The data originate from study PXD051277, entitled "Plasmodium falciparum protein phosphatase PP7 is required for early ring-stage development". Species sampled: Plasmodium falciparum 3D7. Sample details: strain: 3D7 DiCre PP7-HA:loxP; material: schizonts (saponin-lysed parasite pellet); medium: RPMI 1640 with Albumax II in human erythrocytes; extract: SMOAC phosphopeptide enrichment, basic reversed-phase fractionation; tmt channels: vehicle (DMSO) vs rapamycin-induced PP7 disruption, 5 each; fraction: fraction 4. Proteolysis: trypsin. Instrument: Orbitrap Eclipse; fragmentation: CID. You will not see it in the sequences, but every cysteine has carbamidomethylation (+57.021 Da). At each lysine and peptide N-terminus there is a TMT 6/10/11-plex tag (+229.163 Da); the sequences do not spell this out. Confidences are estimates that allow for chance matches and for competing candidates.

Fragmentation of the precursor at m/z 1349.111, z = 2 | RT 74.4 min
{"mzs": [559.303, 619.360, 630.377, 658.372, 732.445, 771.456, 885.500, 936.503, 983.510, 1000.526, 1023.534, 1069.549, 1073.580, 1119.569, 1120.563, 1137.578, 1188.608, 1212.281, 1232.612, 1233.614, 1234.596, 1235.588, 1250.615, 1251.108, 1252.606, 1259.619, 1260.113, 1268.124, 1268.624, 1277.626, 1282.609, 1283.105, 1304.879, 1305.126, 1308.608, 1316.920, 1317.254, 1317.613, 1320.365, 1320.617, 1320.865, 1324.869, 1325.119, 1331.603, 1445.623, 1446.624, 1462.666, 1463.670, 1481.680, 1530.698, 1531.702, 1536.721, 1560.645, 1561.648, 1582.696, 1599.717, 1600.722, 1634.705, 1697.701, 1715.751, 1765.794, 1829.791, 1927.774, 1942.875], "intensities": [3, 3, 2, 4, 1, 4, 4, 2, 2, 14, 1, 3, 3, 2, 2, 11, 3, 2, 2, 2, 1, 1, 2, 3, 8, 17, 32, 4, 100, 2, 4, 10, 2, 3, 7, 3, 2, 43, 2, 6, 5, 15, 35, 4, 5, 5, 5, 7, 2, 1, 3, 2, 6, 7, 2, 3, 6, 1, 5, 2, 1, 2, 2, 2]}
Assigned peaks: {"y3": 619.36, "y4": 732.45, "y6": 936.50, "y7": 1023.53, "y8": 1137.58, "y9": 1252.61, "y11": 1530.70, "y12": 1697.70, "b3": 559.30, "b4": 658.37, "b5": 771.46, "b6": 885.50, "b7": 1000.53, "b10": 1445.62, "b11": 1560.65, "y8-64": 1073.58, "y8-18": 1119.57, "y9-64": 1188.61, "y9-18": 1234.60, "y9-17": 1235.59, "y12-98": 1599.72, "b8-98": 1069.55, "b9-98": 1232.61, "b11-98": 1462.67, "a4": 630.38, "y8-18 M+1": 1120.56, "b9-98 M+1": 1233.61, "b10 M+1": 1446.62, "b11-98 M+1": 1463.67, "b11 M+1": 1561.65, "y12-98 M+1": 1600.72}
Matches:
  QSNVLNDS(+79.97)YDDNSGM(+15.99)INEK	confident
Chemical formula: C102[13C]8H176N27[15N]2O45PS; Share of listed intensity explained: 28%; Bonds covered: 12 of 18; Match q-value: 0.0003; Protein: Uncharacterized protein (PF3D7_0508900, Q8I414); Location: 734-752; Precursor neutral mass: 2696.207 Da; Residues the ladder does not order: Q1-N3, Y9-D10, G14-M15, N17-K19